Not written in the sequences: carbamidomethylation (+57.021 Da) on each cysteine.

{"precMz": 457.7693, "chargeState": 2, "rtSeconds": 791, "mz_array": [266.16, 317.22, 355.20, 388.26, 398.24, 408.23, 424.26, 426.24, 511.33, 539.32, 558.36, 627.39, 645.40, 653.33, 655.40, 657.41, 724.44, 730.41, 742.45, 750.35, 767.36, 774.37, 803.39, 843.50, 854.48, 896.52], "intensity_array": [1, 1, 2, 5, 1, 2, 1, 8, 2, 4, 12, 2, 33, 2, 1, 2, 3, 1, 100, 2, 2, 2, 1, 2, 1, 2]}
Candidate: ATPSVAAIGK
Confidence in the match: 0.99
Other contenders: none in contention
Elemental formula: C40H71N11O13
Calculated mass: 913.5233 Da
Intensity explained: 86%
Bond coverage: 6 of 9
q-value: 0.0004
Precursor neutral mass: 913.524 Da
Assigned peaks: y3 317.22, y4 388.26, PSVAA internal 426.24, PSVAAI internal 539.32, y6 558.36, y7-H2O 627.39, y7 645.40, y8-H2O 724.44, y8 742.45, y9 843.50

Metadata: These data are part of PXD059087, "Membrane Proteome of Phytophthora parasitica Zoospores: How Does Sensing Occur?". Taxonomy: Phytophthora nicotianae. Experimental condition: material: zoospore flagella membrane fraction; time: zoospore stage; medium: V8 liquid medium, then 2% water agar for 7 days, zoospores released in water; extract: membrane-enriched (Mem-PER), SDS-PAGE gel band in-gel tryptic digest. Digestion of the proteins employed trypsin. What were the spectra measured on? timsTOF Pro.